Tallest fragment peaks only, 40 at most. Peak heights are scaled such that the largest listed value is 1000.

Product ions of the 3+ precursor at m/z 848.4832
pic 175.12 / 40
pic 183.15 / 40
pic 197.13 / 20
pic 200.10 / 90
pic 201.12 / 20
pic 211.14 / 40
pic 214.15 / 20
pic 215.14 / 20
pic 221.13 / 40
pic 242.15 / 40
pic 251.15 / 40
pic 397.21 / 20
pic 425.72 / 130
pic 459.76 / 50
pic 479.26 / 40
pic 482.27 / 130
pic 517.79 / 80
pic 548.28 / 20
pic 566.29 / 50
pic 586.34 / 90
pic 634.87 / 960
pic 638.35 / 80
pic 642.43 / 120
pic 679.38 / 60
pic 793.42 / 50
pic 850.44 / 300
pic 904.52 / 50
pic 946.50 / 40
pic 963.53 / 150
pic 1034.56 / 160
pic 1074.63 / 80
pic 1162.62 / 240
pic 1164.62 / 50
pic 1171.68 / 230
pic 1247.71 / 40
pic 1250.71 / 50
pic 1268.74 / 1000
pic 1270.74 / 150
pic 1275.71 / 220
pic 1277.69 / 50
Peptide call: HLDLSINGLAQLPPGLFDGLLALR
Confidence: 99%
Molecular formula: C117H191N31O32; Monoisotopic mass: 2542.4271 Da; Precursor mass error: +0.2 ppm; Share of listed intensity explained: 93%; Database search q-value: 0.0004; From protein: Leucine-rich repeat and transmembrane domain-containing protein 2 (Lrtm2, Q8BGX3); Position in protein: 144-167; Taxon: Mus musculus; Precursor neutral mass: 2542.428 Da
Marked peaks: 175.12 = y1 | 183.15 = int LP-CO | 200.10 = int AQ | 201.12 = int LS | 211.14 = int LP | 214.15 = int QL-CO | 242.15 = int QL | 251.15 = b2 | 397.21 = b7^2 | 425.72 = b8^2 | 479.26 = b4 | 482.27 = b9^2 | 517.79 = b10^2 | 548.28 = b5-H2O | 566.29 = b5 | 586.34 = y11^2 | 634.87 = y12^2 | 638.35 = b12^2 | 642.43 = y6 | 679.38 = b6 | 793.42 = b7 | 850.44 = b8 | 904.52 = y8 | 946.50 = b9-NH3 | 963.53 = b9 | 1034.56 = b10 | 1074.63 = y10 | 1162.62 = b11 | 1171.68 = y11 | 1247.71 = a12 | 1250.71 = y12-H2O | 1268.74 = y12 | 1275.71 = b12

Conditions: The biological material was derived from Mus musculus. Peptides were produced with trypsin as the protease. Instrument = Q Exactive.